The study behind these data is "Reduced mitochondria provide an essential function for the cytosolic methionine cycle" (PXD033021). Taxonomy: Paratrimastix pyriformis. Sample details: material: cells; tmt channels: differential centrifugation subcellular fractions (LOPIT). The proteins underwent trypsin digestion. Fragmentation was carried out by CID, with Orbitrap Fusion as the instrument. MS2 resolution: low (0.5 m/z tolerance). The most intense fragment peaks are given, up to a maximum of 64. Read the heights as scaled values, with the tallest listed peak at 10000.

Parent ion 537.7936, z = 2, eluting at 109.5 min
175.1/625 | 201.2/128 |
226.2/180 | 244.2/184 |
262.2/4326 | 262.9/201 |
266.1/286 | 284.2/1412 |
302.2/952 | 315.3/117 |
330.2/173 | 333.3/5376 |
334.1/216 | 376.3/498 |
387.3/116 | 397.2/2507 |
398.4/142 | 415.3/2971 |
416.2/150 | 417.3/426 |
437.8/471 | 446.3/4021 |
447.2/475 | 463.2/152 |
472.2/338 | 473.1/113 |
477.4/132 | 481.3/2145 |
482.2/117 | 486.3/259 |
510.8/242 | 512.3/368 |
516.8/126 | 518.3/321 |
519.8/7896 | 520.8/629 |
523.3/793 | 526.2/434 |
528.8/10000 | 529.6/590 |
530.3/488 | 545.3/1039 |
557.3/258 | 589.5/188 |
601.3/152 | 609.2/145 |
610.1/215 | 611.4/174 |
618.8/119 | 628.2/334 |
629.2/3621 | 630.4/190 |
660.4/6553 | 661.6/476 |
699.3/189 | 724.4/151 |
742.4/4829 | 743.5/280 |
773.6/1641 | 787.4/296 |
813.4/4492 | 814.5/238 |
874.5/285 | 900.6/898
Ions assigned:
175.1	y1
262.2	y2
333.3	y3
446.3	y4
545.3	y5
660.4	y6
773.6	y7
874.5	y8
437.8	y8++
481.3	y9++
302.2	b3
415.3	b4
530.3	b5
629.2	b6
742.4	b7
813.4	b8
900.6	b9
284.2	b3-H2O
397.2	b4-H2O
512.3	b5-H2O
528.8	parent-H2O++
398.4	b4-H2O isotope
416.2	b4 isotope
447.2	y4 isotope
743.5	b7 isotope
814.5	b8 isotope
Plausible peptides:
- (ac)-ASTLDVIASR, probability 0.99
Modified residues: acetylation on the N-terminus; Elemental formula: C45H79N13O17; Calculated mass: 1073.5717 Da; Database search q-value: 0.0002; Source protein: Nitroreductase domain-containing protein (PAPYR_6987, A0ABQ8UE01); Taxon: Paratrimastix pyriformis; Order not fixed by the main ion series: none